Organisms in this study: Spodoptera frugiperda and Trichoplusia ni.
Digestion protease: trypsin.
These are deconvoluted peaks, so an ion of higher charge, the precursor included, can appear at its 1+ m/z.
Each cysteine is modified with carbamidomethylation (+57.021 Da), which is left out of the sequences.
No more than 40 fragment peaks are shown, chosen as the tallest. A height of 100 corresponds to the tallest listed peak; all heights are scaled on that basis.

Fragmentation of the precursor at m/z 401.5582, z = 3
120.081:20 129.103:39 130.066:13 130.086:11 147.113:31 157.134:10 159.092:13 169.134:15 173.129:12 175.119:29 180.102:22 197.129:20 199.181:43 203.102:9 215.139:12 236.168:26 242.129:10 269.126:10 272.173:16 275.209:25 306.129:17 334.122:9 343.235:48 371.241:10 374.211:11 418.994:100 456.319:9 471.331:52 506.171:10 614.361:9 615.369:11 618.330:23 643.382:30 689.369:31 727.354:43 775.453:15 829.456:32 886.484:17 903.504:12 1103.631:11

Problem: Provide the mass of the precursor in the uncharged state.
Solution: First m/z − 1.00728, then × 3: 1201.653 Da.

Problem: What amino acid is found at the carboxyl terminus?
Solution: K (lysine).

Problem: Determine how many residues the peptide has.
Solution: 10 amino acid residues.

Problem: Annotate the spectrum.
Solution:
- 147.11: y1 +K
- 275.21: y2 +K
- 471.33: y4 +PV
- 236.17: y4 2+
- 643.38: y6 +GD
- 829.46: y7 +W
- 374.21: b3 +LIM[+15.9949]
- 129.10: y1-H2O
- 130.09: y1-NH3
- 199.18: a2
- 506.17: int. M[+15.9949]WGD
- 159.09: immonium W

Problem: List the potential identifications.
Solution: LIM[+15.9949]WGDPVKK - 99%

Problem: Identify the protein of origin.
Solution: Probable arginine--tRNA ligase, cytoplasmic (LOC113497820, A0A7E5VYG1, Trichoplusia ni), residues 384 to 393.

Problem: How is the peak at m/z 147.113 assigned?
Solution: The peak at m/z 147.113 is the ion y1, which here means the last residue (K), charge 1+.